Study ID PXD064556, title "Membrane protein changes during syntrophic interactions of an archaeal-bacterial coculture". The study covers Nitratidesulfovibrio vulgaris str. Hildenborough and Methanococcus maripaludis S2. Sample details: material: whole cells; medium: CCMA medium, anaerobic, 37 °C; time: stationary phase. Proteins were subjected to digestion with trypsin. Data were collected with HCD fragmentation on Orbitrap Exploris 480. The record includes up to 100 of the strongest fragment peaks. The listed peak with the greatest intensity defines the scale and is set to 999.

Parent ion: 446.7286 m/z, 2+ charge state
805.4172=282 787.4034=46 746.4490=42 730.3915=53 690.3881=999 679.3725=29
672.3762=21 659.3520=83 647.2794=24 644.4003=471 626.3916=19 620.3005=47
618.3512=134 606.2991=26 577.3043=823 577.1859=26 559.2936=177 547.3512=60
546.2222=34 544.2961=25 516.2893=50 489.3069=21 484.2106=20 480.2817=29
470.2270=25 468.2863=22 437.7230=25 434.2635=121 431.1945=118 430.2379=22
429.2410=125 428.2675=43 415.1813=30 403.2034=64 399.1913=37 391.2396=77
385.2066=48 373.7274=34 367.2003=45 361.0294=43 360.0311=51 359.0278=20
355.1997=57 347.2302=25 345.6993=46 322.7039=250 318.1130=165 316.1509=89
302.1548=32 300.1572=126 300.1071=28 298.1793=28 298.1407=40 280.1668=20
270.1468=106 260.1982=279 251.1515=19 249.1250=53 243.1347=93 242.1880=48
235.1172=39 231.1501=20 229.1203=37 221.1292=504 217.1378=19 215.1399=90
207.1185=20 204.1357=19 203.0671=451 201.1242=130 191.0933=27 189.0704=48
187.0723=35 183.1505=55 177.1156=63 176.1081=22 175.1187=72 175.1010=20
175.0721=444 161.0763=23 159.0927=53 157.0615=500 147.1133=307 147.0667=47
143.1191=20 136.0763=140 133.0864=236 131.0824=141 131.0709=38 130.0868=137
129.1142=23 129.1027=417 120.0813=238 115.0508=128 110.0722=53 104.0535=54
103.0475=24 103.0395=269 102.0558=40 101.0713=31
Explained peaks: y1+ +K 147.1133, y2+ +L 260.1982, y3+ +M 391.2396, y5+ +EG 577.3043, y6+ +L 690.3881, y6++ 345.6993, y7+ +D 805.4172, b2+ +SD 203.0671, b3+ +L 316.1509, y1-H2O+ 129.1027, y1-NH3+ 130.0868, y2-H2O+ 242.1880, y5-H2O+ 559.2936, y6-H2O+ 672.3762, y7-H2O+ 787.4034, b3-H2O+ 298.1407, b5-H2O+ 484.2106, a2+ 175.0721, prec-H2O++ 437.7230, internal-LEG 300.1572, internal-GML 302.1548, internal-EGM 318.1130, internal-DLEG 415.1813, internal-LEGM 431.1945, immonium E 102.0558, immonium M 104.0535
Best candidate: SDLEGMLK
P(correct): 99%
Other contenders: -
PTMs: none
Theoretical neutral mass: 891.4372 Da
Precursor error: +6.1 ppm
Explained intensity: 48%
Cleavages seen: 6 of 7
Protein: Cytochrome c family protein (DVU_2484, Q728W8)
Position in protein: 331-338
Species: Nitratidesulfovibrio vulgaris
Measured neutral mass: 891.443 Da